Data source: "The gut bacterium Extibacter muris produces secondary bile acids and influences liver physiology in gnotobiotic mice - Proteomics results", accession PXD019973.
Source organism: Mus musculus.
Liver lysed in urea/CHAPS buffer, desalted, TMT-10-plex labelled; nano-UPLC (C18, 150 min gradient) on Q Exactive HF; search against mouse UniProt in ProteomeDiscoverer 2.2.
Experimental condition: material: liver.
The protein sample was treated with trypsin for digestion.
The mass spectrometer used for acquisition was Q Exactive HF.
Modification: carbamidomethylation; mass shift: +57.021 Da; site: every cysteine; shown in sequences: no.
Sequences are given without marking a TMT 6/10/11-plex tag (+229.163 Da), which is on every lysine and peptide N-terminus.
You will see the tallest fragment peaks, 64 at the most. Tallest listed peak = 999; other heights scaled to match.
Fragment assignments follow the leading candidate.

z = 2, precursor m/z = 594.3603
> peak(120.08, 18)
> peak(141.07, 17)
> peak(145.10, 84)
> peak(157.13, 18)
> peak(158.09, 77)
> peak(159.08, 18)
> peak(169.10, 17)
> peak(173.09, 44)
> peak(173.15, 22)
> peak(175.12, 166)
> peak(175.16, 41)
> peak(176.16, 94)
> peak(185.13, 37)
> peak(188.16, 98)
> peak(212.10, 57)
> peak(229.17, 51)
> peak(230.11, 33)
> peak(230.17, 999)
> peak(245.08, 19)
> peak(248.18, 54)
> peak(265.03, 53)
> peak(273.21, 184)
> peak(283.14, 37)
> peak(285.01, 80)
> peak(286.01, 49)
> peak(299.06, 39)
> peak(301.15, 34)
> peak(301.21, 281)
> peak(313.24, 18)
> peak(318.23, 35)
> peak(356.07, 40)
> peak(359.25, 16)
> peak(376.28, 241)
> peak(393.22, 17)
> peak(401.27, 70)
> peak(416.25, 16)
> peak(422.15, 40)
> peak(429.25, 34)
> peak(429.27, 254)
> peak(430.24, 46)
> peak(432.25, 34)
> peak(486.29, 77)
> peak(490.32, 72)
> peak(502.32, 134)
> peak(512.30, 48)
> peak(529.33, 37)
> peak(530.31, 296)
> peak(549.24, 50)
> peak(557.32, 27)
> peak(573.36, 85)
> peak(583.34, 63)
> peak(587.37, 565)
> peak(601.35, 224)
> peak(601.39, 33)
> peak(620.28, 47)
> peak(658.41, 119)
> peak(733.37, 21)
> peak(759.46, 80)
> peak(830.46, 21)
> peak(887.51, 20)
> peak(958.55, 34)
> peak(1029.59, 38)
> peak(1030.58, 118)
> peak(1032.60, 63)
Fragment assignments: y1 (376.28), y2 (490.32), y3 (587.37), y4 (658.41), y5 (759.46), y6 (887.51), b1 (301.21), b2 (429.27), b3 (530.31), b4 (601.35), y1-NH3 (359.25), b3-H2O (512.30), b4-H2O (583.34), a1 (273.21), a2 (401.27), a3 (502.32), a4 (573.36), internal TA-CO (145.10), internal AP (169.10), internal TA (173.09), internal PN (212.10), internal QT (230.11), internal APN (283.14), internal QTA (301.15), intact tag (230.17)
Sequence: AQTAPNK
Match confidence: firm, 99%
Other contenders: none
PTMs: only the fixed ones
Molecular formula: C46[13C]8H92N12[15N]2O15
Precursor error: -1.3 ppm
Cleavages seen: 6 of 6
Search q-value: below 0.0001
Neutral mass: 1186.706 Da
Residues the ladder does not order: none